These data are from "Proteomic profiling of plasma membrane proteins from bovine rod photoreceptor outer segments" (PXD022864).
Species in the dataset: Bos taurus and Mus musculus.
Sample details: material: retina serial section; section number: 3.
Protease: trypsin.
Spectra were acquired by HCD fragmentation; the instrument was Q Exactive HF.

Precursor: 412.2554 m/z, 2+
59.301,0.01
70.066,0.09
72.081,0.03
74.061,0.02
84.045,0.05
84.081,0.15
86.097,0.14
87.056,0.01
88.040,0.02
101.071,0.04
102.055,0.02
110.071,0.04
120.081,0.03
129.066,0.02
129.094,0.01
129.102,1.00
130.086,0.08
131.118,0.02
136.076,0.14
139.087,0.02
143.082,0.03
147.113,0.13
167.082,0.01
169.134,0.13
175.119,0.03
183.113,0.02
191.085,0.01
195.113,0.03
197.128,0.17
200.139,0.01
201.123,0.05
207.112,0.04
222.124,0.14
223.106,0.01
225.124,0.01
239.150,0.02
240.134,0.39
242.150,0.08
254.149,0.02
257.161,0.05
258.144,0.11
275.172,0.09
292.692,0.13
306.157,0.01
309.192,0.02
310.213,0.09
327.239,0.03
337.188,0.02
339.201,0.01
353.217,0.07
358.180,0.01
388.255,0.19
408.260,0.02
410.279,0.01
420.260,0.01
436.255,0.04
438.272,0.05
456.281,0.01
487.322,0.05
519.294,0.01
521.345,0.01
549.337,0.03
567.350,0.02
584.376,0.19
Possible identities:
* [Gln->pyro-Glu]-QKPVLQK, probability 99%
PTMs: cyclisation to pyroglutamate on the N-terminus
Molecular formula: C38H66N10O10
Precursor mass error: -0.1 ppm
Bonds covered: 5 of 6
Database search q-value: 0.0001
Measured neutral mass: 822.496 Da
Order not shown by the fragments: Q1-K2
Interpreted peaks: {"P immonium": 70.066, "V immonium": 72.081, "a1": 84.045, "K-NH3 immonium": 84.081, "L/I immonium": 86.097, "Q immonium": 101.071, "y1-H2O": 129.102, "y1-NH3": 130.086, "y1": 147.113, "PV-CO internal": 169.134, "PV internal": 197.128, "b2-H2O": 222.124, "b2-NH3": 223.106, "b2": 240.134, "LQ internal": 242.150, "y2-H2O": 257.161, "y2-NH3": 258.144, "y2": 275.172, "y5²⁺": 292.692, "a3": 309.192, "PVL internal": 310.213, "b3": 337.188, "b6²⁺": 339.201, "y3": 388.255, "a4": 408.260, "b4": 436.255, "PVLQ internal": 438.272, "y4": 487.322, "a5": 521.345, "b5": 549.337, "y5-NH3": 567.350, "y5": 584.376}